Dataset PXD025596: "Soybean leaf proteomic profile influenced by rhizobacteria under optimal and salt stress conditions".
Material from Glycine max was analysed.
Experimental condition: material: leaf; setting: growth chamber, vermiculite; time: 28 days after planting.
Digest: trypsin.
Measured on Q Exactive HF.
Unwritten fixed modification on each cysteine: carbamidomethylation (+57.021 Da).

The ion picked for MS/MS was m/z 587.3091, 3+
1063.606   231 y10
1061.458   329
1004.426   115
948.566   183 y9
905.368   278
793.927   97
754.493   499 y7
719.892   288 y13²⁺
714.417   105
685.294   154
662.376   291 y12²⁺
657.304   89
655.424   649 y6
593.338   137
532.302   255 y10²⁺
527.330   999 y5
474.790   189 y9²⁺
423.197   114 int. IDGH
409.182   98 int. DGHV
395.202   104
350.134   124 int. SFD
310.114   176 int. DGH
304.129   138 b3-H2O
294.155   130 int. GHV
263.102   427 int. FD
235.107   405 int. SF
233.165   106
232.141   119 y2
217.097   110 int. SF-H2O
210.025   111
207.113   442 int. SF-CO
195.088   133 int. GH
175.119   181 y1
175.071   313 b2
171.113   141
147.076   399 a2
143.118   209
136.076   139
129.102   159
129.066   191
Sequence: SSFDFIDGHVKPVVGR [99%]
Precursor mass error: +0.1 ppm
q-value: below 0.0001